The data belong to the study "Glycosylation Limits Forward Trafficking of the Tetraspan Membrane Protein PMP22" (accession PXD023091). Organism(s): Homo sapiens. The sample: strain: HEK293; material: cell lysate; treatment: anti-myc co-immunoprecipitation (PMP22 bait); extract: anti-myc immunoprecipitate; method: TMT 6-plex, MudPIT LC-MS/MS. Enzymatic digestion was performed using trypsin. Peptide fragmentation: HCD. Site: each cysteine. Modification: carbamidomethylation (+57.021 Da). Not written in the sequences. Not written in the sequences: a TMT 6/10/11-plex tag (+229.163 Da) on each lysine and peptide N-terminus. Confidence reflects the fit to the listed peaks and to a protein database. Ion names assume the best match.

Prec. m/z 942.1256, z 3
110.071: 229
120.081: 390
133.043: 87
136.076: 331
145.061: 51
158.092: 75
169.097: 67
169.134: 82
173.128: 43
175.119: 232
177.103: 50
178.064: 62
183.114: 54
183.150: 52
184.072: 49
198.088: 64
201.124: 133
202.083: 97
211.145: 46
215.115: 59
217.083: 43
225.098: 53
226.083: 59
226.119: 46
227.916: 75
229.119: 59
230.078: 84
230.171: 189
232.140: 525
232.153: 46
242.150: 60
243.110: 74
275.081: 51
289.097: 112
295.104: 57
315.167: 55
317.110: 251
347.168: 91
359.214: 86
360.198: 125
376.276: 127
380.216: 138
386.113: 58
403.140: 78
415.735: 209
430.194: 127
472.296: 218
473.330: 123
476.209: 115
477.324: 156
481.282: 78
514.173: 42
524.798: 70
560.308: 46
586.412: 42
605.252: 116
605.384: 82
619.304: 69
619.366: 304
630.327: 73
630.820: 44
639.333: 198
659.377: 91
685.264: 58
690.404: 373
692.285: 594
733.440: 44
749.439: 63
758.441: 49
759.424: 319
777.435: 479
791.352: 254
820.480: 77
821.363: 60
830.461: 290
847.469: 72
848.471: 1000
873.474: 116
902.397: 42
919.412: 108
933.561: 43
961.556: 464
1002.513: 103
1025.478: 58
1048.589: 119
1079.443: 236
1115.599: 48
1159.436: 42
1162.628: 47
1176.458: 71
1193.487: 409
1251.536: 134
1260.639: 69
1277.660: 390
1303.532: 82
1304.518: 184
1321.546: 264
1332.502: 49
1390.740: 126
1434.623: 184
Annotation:
ion	m/z
imm. F	120.081
imm. C(cam)	133.043
y1-NH3	158.092
int. LS-CO	173.128
y1	175.119
int. LS-H2O	183.114
int. SN-H2O	184.072
int. LS	201.124
int. SN	202.083
y2-NH3	215.115
int. SE	217.083
int. DL	229.119
int. ND	230.078
whole tag	230.171
y2	232.140
int. LQ	242.150
int. QN	243.110
int. NC	275.081
int. CQ	289.097
int. LSN	315.167
int. SND	317.110
y3	347.168
b1	359.214
int. QNC	403.140
int. LSND	430.194
b2	472.296
y4	476.209
y5	605.252
b3	619.366
b4	690.404
y6	692.285
a5	749.439
b5-H2O	759.424
b5	777.435
y7	791.352
a6	820.480
b6-H2O	830.461
b6	848.471
y8	919.412
a7	933.561
b7	961.556
b8	1048.589
y9	1079.443
b9	1162.628
y10-NH3	1176.458
y10	1193.487
b10-NH3	1260.639
b10	1277.660
y11-H2O	1303.532
y11-NH3	1304.518
y11	1321.546
b11	1390.740
y12	1434.623
Sequence: ELFASALSNDLLQNCQVSEEDGR
Match confidence: very high
Formula: C115[13C]4H191N32[15N]O44S
Theoretical neutral mass: 2823.3548 Da
Intensity explained: 72%
Bonds covered: 22 of 22
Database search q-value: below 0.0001
Taxon: Homo sapiens
Order taken from the database: none